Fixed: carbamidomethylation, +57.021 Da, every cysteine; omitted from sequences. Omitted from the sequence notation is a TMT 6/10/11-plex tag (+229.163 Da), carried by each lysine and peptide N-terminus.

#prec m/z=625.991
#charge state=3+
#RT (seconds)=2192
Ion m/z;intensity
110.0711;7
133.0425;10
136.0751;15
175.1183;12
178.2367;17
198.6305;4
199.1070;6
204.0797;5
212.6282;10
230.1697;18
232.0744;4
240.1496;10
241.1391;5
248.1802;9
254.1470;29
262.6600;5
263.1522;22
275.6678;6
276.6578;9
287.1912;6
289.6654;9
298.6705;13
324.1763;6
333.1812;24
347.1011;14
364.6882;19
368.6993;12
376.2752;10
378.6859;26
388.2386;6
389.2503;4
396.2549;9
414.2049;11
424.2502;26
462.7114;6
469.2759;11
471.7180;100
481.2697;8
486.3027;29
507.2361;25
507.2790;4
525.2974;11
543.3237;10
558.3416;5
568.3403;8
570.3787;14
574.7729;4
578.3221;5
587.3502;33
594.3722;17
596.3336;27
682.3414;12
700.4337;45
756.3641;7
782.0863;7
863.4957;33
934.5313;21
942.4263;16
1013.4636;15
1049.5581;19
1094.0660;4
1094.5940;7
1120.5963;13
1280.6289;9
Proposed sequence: GHTACADAYLTPTIR, high
Mods: only the fixed ones
Elemental formula: C78[13C]4H131N22[15N]O25S
Share of listed intensity explained: 75%
Bond coverage: 13 of 14
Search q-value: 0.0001
Source protein: 5-oxoprolinase, ATP-hydrolysing (OPLAH, A0ABI7VT47)
Species: Felis catus
Precursor neutral mass: 1874.951 Da
Assigned peaks: [(175.1183, "y(1)"), (389.2503, "y(3)"), (486.3027, "y(4)"), (587.3502, "y(5)"), (700.4337, "y(6)"), (863.4957, "y(7)"), (934.5313, "y(8)"), (1049.5581, "y(9)"), (1120.5963, "y(10)"), (1280.6289, "y(11)"), (287.1912, "b(1)"), (424.2502, "b(2)"), (212.6282, "b(2) 2+"), (525.2974, "b(3)"), (263.1522, "b(3) 2+"), (596.3336, "b(4)"), (298.6705, "b(4) 2+"), (756.3641, "b(5)"), (378.6859, "b(5) 2+"), (414.2049, "b(6) 2+"), (942.4263, "b(7)"), (471.7180, "b(7) 2+"), (1013.4636, "b(8)"), (507.2361, "b(8) 2+"), (469.2759, "y(4)-NH3"), (254.1470, "b(3)-H2O 2+"), (578.3221, "b(4)-H2O"), (289.6654, "b(4)-H2O 2+"), (462.7114, "b(7)-H2O 2+"), (396.2549, "a(2)"), (568.3403, "a(4)"), (199.1070, "int TP"), (204.0797, "int AC-CO"), (232.0744, "int AC"), (347.1011, "int CAD"), (110.0711, "immonium H"), (133.0425, "immonium C(cam)"), (136.0751, "immonium Y"), (230.1697, "whole tag")]

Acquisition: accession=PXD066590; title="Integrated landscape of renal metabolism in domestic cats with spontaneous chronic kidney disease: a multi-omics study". The sample comes from Felis catus. Proteins were subjected to digestion with trypsin. What were the spectra measured on? Orbitrap Fusion Lumos.